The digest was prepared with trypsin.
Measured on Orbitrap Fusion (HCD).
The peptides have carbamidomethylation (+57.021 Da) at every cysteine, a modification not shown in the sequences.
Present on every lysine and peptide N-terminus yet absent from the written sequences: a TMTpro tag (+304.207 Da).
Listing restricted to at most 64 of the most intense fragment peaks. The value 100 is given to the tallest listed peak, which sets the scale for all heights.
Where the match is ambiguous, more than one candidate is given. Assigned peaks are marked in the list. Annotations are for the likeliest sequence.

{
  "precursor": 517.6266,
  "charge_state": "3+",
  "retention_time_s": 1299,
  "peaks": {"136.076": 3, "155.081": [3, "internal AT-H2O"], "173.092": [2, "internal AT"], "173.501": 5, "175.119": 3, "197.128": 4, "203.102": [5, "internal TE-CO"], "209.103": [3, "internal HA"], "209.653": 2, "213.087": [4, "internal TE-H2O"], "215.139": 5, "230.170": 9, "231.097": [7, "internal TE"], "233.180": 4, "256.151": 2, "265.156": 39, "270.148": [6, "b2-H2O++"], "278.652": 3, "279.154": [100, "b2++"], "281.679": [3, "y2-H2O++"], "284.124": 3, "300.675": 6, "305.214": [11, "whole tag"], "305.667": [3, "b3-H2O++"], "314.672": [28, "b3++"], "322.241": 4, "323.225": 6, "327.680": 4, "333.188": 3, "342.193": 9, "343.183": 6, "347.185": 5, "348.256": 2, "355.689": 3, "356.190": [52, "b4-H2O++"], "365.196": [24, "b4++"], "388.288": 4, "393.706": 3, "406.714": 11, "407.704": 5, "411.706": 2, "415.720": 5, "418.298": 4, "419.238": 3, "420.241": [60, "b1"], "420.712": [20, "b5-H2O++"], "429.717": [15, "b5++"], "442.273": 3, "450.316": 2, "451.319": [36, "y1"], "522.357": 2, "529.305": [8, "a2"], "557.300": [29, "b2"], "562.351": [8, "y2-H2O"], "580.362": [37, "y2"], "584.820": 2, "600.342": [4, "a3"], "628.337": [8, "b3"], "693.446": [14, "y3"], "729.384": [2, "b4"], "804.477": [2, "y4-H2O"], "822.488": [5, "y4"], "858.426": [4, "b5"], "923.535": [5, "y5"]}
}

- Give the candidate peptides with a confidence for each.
  DHATEIEK
Probability: 99%
Also possible: none

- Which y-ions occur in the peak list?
  y1, y2, y3, y4 and y5.

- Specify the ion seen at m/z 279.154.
  m/z 279.154 corresponds to b2++, i.e. the first 2 residues (DH), charge 2+.

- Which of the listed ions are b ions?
  b1, b2, b3, b4 and b5.

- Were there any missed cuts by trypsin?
  Missed sites: 0.